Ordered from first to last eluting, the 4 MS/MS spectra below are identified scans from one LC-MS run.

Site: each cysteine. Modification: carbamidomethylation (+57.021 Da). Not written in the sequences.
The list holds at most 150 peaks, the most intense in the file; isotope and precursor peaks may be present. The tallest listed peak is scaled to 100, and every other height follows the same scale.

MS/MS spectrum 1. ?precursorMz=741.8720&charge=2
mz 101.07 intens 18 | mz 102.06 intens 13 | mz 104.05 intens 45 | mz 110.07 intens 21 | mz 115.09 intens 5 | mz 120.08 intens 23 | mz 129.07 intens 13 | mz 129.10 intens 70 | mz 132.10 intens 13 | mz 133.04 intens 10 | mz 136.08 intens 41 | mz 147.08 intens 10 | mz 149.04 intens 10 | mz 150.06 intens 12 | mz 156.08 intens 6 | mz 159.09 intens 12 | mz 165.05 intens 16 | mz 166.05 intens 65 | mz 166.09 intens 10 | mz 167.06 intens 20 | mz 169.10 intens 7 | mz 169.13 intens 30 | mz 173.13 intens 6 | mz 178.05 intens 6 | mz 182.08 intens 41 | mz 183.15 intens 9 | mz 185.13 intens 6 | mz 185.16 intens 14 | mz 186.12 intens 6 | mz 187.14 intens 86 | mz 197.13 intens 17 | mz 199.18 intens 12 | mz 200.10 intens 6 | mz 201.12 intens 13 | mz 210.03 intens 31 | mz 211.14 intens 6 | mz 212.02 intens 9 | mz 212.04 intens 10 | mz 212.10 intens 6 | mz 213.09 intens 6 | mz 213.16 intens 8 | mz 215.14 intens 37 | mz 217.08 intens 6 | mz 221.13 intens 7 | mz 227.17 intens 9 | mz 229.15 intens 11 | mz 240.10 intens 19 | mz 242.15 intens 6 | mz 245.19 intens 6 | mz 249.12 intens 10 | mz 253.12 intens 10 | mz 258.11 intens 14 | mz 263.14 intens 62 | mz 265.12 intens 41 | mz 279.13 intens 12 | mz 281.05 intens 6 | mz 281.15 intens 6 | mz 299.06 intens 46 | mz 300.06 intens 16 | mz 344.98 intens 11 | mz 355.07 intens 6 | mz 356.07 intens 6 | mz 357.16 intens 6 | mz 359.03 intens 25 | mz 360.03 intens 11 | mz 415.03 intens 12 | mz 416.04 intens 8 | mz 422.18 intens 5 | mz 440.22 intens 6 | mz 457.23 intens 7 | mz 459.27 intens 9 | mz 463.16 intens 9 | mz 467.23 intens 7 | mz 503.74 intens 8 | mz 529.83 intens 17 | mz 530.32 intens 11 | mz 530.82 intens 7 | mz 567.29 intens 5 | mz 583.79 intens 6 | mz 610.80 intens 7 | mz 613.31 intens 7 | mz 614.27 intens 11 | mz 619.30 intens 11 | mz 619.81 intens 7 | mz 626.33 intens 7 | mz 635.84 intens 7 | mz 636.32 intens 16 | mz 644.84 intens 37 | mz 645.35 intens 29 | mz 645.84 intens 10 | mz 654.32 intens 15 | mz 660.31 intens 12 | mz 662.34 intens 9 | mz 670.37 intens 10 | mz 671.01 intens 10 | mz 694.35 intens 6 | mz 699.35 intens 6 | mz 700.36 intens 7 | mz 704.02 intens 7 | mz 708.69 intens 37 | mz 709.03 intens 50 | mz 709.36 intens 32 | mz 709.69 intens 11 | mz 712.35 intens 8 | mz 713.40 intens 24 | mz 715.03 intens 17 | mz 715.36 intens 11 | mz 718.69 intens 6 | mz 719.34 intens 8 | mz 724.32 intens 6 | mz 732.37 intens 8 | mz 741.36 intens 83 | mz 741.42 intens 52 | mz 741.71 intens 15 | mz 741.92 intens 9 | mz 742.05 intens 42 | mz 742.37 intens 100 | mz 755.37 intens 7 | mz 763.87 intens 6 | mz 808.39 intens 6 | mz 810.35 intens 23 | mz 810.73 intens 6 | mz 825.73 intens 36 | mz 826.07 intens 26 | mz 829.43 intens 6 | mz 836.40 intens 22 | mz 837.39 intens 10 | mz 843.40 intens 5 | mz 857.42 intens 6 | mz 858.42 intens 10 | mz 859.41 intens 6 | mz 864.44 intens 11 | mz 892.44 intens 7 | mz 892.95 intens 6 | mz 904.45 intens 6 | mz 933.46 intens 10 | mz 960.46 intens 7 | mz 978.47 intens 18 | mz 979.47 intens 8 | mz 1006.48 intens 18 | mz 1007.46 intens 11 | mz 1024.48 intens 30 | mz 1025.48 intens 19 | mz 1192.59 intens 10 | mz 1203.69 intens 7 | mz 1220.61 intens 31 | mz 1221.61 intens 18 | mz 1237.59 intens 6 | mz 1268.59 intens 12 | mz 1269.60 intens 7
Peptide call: TISGASHPICPVML (prob. 0.99)
Precursor error: -5.1 ppm
Marked peaks:
132.10  y1
263.14  y2
459.27  y4
619.30  y5
732.37  y6
829.43  y7
1268.59  y12
215.14  b2
654.32  b7
864.44  b9
1024.48  b10
1220.61  b12
610.80  b12²⁺
197.13  b2-H2O
636.32  b7-H2O
1006.48  b10-H2O
503.74  b10-H2O²⁺
187.14  a2
357.16  internal CPV
567.29  internal PICPV
104.05  immonium M
110.07  immonium H
133.04  immonium C(cam)
1025.48  b10 isotope
1221.61  b12 isotope
1269.60  y12 isotope

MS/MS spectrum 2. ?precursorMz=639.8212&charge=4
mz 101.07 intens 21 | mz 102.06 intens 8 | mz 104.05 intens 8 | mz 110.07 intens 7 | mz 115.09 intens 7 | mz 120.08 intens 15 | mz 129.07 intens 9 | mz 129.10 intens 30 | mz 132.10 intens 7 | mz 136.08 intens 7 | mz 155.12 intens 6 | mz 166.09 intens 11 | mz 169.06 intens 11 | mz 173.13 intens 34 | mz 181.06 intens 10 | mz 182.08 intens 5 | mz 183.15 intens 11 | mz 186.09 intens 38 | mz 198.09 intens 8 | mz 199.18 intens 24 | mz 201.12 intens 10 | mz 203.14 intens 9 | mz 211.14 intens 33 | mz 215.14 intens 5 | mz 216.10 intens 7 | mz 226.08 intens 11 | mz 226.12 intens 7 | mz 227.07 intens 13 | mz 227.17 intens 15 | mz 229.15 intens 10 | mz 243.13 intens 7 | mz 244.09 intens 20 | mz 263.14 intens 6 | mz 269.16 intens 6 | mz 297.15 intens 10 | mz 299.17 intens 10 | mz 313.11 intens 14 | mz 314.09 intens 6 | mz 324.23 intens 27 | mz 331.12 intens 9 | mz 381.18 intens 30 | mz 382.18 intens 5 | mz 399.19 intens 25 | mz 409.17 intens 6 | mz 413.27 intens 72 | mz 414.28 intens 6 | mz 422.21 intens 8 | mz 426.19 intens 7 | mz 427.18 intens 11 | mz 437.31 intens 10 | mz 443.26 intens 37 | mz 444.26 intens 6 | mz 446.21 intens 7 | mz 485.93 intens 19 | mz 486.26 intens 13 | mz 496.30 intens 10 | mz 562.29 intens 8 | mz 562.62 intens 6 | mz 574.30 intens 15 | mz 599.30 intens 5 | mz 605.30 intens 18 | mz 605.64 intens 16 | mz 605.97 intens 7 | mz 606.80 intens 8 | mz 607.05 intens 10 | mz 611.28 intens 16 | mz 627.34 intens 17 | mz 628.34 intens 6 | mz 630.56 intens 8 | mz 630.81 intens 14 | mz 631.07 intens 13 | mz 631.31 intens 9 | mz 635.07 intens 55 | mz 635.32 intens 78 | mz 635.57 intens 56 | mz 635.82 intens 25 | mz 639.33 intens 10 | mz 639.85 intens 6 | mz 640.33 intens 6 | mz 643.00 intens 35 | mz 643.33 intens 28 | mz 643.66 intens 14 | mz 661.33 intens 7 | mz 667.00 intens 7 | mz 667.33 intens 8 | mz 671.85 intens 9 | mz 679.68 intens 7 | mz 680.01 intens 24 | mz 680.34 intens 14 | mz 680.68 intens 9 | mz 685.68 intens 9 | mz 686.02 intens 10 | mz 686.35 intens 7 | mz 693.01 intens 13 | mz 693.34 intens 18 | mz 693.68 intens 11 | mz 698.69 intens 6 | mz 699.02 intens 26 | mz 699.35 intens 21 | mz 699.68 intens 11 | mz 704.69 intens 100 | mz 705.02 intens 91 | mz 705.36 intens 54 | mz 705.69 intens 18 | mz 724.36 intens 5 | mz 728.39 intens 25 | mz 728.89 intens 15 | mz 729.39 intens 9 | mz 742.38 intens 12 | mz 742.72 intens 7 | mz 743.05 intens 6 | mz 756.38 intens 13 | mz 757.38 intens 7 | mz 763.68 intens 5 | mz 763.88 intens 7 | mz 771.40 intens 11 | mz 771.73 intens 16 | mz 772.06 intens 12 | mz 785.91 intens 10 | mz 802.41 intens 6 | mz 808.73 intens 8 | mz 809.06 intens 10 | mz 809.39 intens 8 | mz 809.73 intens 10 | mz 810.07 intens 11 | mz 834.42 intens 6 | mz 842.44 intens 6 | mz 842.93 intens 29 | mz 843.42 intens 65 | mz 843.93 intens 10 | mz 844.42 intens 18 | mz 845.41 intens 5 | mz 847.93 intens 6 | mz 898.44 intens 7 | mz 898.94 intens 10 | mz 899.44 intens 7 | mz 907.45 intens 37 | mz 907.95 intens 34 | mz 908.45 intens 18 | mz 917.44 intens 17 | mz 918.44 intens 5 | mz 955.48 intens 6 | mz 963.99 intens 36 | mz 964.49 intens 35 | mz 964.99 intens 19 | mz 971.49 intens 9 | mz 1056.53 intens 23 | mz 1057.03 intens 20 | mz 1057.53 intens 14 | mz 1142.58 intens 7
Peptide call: LIEMEQRLEQGQAIDDLMPAQK (prob. 0.90)
Precursor error: -6.5 ppm
Marked peaks:
443.26  y4
574.30  y5
802.41  y7
917.44  y8
227.17  b2
1142.58  b9
763.88  b13²⁺
129.10  y1-H2O
606.80  y11-NH3²⁺
199.18  a2
635.32  precursor-H2O⁴⁺
635.57  precursor-NH3⁴⁺
101.07  immonium Q
102.06  immonium E
104.05  immonium M
444.26  y4 isotope
635.82  precursor-NH3⁴⁺ isotope
918.44  y8 isotope

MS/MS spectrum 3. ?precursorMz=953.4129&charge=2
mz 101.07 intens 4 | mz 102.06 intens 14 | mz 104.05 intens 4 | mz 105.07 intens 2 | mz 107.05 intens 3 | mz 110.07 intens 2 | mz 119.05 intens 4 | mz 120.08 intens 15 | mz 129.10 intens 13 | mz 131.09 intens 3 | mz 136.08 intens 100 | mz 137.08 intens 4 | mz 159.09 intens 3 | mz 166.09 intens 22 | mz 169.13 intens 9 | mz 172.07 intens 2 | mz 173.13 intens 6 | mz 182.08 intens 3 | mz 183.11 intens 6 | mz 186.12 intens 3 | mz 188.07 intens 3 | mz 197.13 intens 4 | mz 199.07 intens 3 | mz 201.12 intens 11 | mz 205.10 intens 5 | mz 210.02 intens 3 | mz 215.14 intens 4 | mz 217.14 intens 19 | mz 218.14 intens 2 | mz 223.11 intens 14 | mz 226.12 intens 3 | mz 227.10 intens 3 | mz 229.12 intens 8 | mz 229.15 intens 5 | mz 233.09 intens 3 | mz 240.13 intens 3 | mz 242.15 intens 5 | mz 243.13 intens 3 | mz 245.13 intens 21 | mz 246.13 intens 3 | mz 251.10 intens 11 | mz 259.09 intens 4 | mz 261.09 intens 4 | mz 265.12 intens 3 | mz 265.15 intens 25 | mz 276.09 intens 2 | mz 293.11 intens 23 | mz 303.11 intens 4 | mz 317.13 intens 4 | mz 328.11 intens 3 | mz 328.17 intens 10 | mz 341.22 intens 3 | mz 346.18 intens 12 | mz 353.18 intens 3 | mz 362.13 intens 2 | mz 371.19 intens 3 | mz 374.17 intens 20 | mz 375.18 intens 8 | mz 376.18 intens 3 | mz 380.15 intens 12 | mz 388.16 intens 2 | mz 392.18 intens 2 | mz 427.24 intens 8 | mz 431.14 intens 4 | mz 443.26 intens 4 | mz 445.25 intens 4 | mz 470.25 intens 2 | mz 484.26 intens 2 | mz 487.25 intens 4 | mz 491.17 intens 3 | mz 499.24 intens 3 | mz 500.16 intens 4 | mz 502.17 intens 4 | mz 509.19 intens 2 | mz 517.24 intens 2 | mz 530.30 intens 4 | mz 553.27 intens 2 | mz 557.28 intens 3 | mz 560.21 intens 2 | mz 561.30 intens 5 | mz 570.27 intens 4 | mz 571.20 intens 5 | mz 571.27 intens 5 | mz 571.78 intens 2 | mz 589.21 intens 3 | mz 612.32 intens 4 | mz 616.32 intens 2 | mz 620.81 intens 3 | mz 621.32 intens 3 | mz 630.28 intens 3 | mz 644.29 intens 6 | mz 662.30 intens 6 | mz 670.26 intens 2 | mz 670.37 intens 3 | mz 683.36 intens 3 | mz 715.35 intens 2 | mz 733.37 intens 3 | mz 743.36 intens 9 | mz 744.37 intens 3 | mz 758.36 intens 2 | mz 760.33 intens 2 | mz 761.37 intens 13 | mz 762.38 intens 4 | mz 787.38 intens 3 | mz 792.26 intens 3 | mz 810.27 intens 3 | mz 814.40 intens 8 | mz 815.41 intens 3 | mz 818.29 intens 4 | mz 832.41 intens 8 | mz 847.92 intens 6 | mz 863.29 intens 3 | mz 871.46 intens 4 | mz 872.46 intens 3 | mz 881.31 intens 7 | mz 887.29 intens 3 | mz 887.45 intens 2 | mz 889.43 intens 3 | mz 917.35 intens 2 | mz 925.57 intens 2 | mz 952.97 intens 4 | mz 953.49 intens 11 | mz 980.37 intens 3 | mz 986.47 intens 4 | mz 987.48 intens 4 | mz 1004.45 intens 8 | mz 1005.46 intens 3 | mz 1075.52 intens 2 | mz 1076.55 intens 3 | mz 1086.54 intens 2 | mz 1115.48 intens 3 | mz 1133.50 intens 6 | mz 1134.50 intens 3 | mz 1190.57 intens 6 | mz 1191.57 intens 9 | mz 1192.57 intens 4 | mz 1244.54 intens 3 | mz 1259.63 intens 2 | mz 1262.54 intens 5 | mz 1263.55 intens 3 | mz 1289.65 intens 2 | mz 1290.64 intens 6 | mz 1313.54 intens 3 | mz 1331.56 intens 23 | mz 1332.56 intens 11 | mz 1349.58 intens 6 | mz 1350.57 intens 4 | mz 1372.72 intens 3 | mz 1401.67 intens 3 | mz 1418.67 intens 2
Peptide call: IMTVGCVAGDEESYEVF (prob. 0.99)
Precursor error: -3.1 ppm
Marked peaks:
166.09  y1
265.15  y2
644.29  y5
1244.54  y11
245.13  b2
346.18  b3
445.25  b4
662.30  b6
761.37  b7
832.41  b8
889.43  b9
1004.45  b10
1133.50  b11
1262.54  b12
1349.58  b13
328.17  b3-H2O
427.24  b4-H2O
484.26  b5-H2O
743.36  b7-H2O
814.40  b8-H2O
1115.48  b11-H2O
1331.56  b13-H2O
217.14  a2
733.37  a7
173.13  internal TV-CO
183.11  internal TV-H2O
201.12  internal TV
223.11  internal SY-CO
229.12  internal EV
233.09  internal MT
251.10  internal SY
259.09  internal EE
265.12  internal YE-CO
293.11  internal YE
317.13  internal VGC
362.13  internal ESY-H2O
374.17  internal YEV-H2O
380.15  internal ESY
388.16  internal GCVA
392.18  internal YEV
431.14  internal GDEE
509.19  internal EESY
102.06  immonium E
104.05  immonium M
120.08  immonium F
136.08  immonium Y
137.08  immonium Y isotope
218.14  a2 isotope
246.13  b2 isotope
375.18  internal YEV-H2O isotope
376.18  internal YEV-H2O 2nd isotope
744.37  b7-H2O isotope
762.38  b7 isotope
1005.46  b10 isotope
1134.50  b11 isotope
1263.55  b12 isotope
1332.56  b13-H2O isotope

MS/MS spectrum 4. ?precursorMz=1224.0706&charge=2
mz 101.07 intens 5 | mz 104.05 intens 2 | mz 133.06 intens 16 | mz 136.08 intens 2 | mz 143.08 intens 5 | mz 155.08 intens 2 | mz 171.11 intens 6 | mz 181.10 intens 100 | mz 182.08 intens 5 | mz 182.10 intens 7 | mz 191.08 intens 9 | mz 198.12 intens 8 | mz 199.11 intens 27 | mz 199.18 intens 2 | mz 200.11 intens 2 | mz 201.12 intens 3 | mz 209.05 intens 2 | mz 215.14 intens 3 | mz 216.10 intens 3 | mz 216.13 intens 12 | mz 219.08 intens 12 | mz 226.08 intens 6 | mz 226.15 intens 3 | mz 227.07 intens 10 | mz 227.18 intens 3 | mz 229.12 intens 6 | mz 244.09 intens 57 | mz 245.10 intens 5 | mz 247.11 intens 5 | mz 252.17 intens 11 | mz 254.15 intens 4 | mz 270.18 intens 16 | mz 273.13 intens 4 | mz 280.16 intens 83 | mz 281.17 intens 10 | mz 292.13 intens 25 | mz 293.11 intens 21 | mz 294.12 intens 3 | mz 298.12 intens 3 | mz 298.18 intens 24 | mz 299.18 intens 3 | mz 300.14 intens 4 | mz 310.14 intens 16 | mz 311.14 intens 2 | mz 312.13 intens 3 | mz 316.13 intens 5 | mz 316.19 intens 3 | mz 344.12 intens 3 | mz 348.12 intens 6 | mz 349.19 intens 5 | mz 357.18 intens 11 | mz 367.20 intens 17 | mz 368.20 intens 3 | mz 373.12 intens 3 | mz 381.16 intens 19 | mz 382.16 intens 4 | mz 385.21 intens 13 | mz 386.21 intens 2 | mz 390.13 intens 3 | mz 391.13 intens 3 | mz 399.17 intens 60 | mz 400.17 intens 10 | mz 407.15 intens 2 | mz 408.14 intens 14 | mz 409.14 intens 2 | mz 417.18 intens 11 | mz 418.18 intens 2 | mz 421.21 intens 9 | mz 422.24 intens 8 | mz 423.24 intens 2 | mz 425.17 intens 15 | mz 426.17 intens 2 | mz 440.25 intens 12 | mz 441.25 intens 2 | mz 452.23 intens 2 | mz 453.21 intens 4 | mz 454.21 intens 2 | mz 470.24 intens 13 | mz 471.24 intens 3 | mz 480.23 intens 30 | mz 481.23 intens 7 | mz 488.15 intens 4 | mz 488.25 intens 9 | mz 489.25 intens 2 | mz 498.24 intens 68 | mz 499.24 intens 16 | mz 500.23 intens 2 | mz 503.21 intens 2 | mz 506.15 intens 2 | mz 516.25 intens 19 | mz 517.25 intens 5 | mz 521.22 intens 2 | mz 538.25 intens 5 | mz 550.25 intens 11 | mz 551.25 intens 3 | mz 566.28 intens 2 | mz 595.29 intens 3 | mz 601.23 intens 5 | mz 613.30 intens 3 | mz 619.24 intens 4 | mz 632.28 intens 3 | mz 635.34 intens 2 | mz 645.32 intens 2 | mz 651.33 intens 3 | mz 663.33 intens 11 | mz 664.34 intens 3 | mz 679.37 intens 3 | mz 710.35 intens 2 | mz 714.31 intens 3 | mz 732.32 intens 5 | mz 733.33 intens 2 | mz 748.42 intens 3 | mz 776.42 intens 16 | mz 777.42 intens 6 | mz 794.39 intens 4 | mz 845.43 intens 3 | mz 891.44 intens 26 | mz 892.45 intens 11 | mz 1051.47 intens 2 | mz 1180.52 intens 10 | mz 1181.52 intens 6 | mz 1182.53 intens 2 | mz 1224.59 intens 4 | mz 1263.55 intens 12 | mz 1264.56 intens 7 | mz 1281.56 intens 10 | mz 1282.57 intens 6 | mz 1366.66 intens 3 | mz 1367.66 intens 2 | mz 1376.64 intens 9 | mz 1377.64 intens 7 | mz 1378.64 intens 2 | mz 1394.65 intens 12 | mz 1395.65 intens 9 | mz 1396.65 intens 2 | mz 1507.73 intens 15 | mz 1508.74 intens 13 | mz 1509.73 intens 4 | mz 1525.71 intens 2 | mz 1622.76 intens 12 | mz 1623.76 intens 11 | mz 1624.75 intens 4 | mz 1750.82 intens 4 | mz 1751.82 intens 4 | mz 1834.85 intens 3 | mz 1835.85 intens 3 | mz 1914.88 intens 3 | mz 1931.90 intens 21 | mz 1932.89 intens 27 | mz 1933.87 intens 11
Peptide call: SMPTVPPPEELLDCETLIDQY (prob. 0.99)
Precursor error: -0.7 ppm
Marked peaks:
182.08  y1
310.14  y2
425.17  y3
538.25  y4
651.33  y5
1834.85  y15
1931.90  y16
219.08  b2
316.13  b3
417.18  b4
516.25  b5
613.30  b6
710.35  b7
292.13  y2-H2O
293.11  y2-NH3
407.15  y3-H2O
408.14  y3-NH3
521.22  y4-NH3
298.12  b3-H2O
399.17  b4-H2O
498.24  b5-H2O
595.29  b6-H2O
191.08  a2
488.25  a5
280.16  internal PTV-H2O
298.18  internal PTV
357.18  internal IDQ
373.12  internal CET-H2O
391.13  internal CET
421.21  internal PPPE
506.15  internal DCET
550.25  internal PPPEE
566.28  internal PPEEL
663.33  internal PPPEEL
679.37  internal PPEELL
101.07  immonium Q
104.05  immonium M
136.08  immonium Y
281.17  internal PTV-H2O isotope
294.12  y2-NH3 isotope
299.18  internal PTV isotope
311.14  y2 isotope
400.17  b4-H2O isotope
409.14  y3-NH3 isotope
418.18  b4 isotope
426.17  y3 isotope
489.25  a5 isotope
499.24  b5-H2O isotope
517.25  b5 isotope
551.25  internal PPPEE isotope
664.34  internal PPPEEL isotope
1835.85  y15 isotope
1932.89  y16 isotope

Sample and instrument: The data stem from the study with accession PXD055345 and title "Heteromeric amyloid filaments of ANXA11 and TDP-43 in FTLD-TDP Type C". The sample comes from Homo sapiens. The sample: material: prefrontal cortex, sarkosyl-insoluble filament extract; clinical group: FTLD-TDP type C; extract: sarkosyl-insoluble, chymotrypsin digest; fraction: 4. Digestion: chymotrypsin. Spectra were acquired by HCD fragmentation; the instrument was Q Exactive Plus.